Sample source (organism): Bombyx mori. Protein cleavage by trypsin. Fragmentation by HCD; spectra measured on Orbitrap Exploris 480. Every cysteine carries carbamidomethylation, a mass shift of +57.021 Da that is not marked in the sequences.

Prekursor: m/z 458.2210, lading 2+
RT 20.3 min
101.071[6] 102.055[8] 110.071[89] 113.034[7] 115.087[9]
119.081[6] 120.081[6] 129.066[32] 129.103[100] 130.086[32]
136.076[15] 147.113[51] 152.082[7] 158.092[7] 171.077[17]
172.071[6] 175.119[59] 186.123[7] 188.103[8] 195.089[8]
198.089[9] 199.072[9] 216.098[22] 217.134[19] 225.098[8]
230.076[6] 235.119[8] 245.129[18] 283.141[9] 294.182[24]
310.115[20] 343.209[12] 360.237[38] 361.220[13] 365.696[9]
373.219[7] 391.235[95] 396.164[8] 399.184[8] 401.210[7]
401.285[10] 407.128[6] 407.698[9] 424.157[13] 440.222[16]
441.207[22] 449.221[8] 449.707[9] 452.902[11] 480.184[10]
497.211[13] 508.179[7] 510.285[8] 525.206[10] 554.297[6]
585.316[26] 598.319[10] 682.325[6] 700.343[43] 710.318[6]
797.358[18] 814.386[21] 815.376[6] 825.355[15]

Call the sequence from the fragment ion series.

Converting the precursor at m/z 458.2210 (2+) to neutral mass gives 914.427 Da.

y ions read from the C-terminal end; the starting point is water plus a proton (19.018):
y1 147.113: +128.095 = K
y2 294.182: +147.069 = F
y3 391.235: +97.053 = P
y5 585.316: +194.081 = a gap that fits G + H (order open)
y6 700.343: +115.027 = D
y7 814.386: +114.043 = N
Between the last y ion and the whole peptide (MH+): 101.05 = T

b ladder as read from the N-terminus, with a proton (1.007) as the base:
b2 216.098: +215.091 = a gap that fits N + T, or Q + S (order open)
b? 525.206: +309.108 = a stretch of undetermined residues
Interval from the last b ion to the full peptide (MH+ less H2O): 372.22 = a stretch of undetermined residues

These singly charged ions give only part of the sequence: TND(194.081 Da)PFK.

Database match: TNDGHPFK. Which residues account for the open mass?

The gap of 194.081 is GH, calculated 194.080.
Total: 914.425 Da calculated, 914.427 Da from the precursor.

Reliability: confident
What each peak is: {"y1+": 147.113, "y2+": 294.182, "y3+": 391.235, "y5+": 585.316, "y6+": 700.343, "y7+": 814.386, "y7++": 407.698, "b2+": 216.098, "b5+": 525.206, "y1-H2O+": 129.103, "y1-NH3+": 130.086, "y4-H2O+": 510.285, "y7-NH3+": 797.358, "y7-NH3++": 399.184, "b2-H2O+": 198.089, "b2-NH3+": 199.072, "b5-NH3+": 508.179, "a2+": 188.103, "a5+": 497.211, "precursor-NH3++": 449.707, "internal GH": 195.089, "internal PF-CO": 217.134, "internal ND": 230.076, "internal HP": 235.119, "internal PF": 245.129, "internal DGH": 310.115, "internal NDGH": 424.157, "H immonium": 110.071, "F immonium": 120.081}